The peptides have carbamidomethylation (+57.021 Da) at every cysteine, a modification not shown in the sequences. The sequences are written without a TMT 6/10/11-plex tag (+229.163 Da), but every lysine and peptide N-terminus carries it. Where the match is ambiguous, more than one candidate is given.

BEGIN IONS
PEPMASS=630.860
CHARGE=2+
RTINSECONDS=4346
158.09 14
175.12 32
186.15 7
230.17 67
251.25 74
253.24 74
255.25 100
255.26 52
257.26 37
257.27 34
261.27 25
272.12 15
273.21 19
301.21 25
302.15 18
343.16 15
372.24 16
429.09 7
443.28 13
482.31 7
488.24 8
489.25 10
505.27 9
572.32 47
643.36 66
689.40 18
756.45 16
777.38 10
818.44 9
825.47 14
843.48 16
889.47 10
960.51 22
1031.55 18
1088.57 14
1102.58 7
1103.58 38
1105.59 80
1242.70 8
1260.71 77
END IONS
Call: AAAEAISVGSR (99%)
Mods: only the fixed ones
Molecular formula: C50[13C]4H94N15[15N]O18
Matched intensity: 47%
Bond coverage: 8 of 10
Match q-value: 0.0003
From protein: Tubulin folding cofactor B (A0A3Q2CFH8)
Residues: 155-165
Protein's organism: Cyprinodon variegatus
Observed mass: 1259.705 Da
Order taken from the database: V8-S10
What each peak is:
y1: 175.12
y5: 505.27
y7: 689.40
y8: 818.44
y9: 889.47
y10: 960.51
b1: 301.21
b2: 372.24
b3: 443.28
b4: 572.32
b5: 643.36
b6: 756.45
b7: 843.48
y1-NH3: 158.09
y3-NH3: 302.15
y5-NH3: 488.24
b7-H2O: 825.47
a1: 273.21
precursor: 1260.71
internal-AAE: 272.12
internal-AAEA: 343.16
intact tag: 230.17

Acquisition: The sample was prepared from Cyprinodon variegatus. Recorded for this sample: run type: fraction series; material: liver; sex: male; TMT mix: 5 ethinyl estradiol 100 ng/L pools and 5 solvent control (DMSO) pools; time: 7 days exposure. The digesting enzyme was trypsin. Spectra from LTQ Orbitrap Elite.